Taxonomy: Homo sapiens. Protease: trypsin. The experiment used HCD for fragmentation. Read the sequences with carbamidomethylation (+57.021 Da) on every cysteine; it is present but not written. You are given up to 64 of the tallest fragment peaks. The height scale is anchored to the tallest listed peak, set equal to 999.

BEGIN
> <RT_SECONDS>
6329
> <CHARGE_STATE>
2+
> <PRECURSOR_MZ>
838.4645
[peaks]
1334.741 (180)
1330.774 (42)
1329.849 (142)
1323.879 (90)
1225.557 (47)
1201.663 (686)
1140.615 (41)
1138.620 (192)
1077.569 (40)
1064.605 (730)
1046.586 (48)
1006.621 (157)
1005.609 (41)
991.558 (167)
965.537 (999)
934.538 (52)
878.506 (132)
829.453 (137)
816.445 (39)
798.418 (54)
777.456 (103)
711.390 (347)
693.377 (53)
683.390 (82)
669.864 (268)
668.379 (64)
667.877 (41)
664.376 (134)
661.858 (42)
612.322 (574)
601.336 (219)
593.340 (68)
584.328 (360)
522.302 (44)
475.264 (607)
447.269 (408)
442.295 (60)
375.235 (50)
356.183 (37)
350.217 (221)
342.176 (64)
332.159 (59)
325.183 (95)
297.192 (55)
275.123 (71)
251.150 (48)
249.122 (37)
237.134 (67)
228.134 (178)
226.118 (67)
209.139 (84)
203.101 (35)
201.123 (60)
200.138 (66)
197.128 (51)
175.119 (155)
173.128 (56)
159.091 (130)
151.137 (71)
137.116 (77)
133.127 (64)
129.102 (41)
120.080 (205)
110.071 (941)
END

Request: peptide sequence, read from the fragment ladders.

The precursor ion at m/z 838.4645 carries charge 2+, so its neutral mass is 1674.914 Da.

Stepping through the y ions from the C-terminus, beginning from water plus a proton (19.018):
y1 175.119: +156.101 = R
y3 375.235: +200.116 = a gap (could be L/I + S, or T + V, in either order)
y4 522.302: +147.067 = F
y5 593.340: +71.038 = A
y6 664.376: +71.036 = A
y7 777.456: +113.080 = L/I
y8 878.506: +101.050 = T
y9 965.537: +87.031 = S
y10 1064.605: +99.068 = V
y11 1201.663: +137.058 = H
Remainder from the last y ion to MH+: 474.26 = unidentified residues

The b-ion series, read from the N-terminus, with a start of 1.007 (one proton):
b 475.264: +474.257 = unidentified residues
b 612.322: +137.058 = H
b 711.390: +99.068 = V
b 798.418: +87.028 = S

The steps fix [474.257]HVSTLAAF[200.116]R, where a mass stands for residues that they leave open. Mass does not tell L from I, so L stands for either.

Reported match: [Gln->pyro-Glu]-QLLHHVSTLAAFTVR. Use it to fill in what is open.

474.257: [Gln->pyro-Glu]-QLLH, 474.259 by calculation
200.116: TV, 200.116 by calculation
The peptide's calculated mass is 1674.921 Da.

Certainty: secure
Ions assigned:
175.12	y1+
375.24	y3+
522.30	y4+
593.34	y5+
664.38	y6+
777.46	y7+
878.51	y8+
965.54	y9+
1064.61	y10+
1201.66	y11+
601.34	y11++
669.86	y12++
475.26	b4+
612.32	b5+
711.39	b6+
798.42	b7+
1046.59	y10-H2O+
693.38	b6-H2O+
197.13	a2+
447.27	a4+
584.33	a5+
829.45	precursor-H2O++
173.13	internal TV-CO
201.12	internal TV
209.14	internal HV-CO
237.13	internal HV
249.12	internal FT
251.15	internal LH
275.12	internal HH
110.07	immonium H
120.08	immonium F